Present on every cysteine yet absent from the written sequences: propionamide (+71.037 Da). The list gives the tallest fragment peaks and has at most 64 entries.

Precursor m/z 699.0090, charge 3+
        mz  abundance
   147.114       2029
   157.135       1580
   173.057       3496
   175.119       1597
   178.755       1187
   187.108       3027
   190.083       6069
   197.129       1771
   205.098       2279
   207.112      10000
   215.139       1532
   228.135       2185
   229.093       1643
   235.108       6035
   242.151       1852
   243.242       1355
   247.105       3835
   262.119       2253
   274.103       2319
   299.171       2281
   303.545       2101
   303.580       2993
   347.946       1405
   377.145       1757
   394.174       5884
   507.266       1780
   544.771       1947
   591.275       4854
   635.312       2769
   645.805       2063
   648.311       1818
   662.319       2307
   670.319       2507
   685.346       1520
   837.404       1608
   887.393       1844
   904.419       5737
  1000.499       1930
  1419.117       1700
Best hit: AYAGDIANQLASDAVQIFGGN
Assignment confidence: 90%
Modified residues: none
Molecular formula: C91H139N25O32
Error: +1.6 ppm
Backbone bonds with an ion: 8 of 20
Source protein: Medium-chain specific acyl-CoA dehydrogenase, mitochondrial (ACADM, Q3SZB4)
Neutral mass: 2094.005 Da
Explained peaks: a(2)+ 207.11, y(2)+ 190.08, b(2)+ 235.11, y(4)+ 394.17, b(9)+ 904.42, b(6)+ 591.28, y(3)+ 247.11, y(2)-NH3+ 173.06, y(6)+ 635.31, int(ASD) 274.10, b(7)+ 662.32, int(IAN) 299.17, int(FG) 205.10, int(FGG) 262.12, int(VQ) 228.14, int(QL) 242.15, b(9)-NH3+ 887.39, y(4)-NH3+ 377.15, y(3)-H2O+ 229.09

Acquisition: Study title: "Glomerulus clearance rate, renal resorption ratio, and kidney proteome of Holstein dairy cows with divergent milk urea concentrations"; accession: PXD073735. The sample was sourced from Bos taurus. Conditions of this sample: strain: German Holstein; material: kidney cortex and medulla; medium: total mixed ration, 15% crude protein. Digest: trypsin. Instrument used: Q Exactive HF.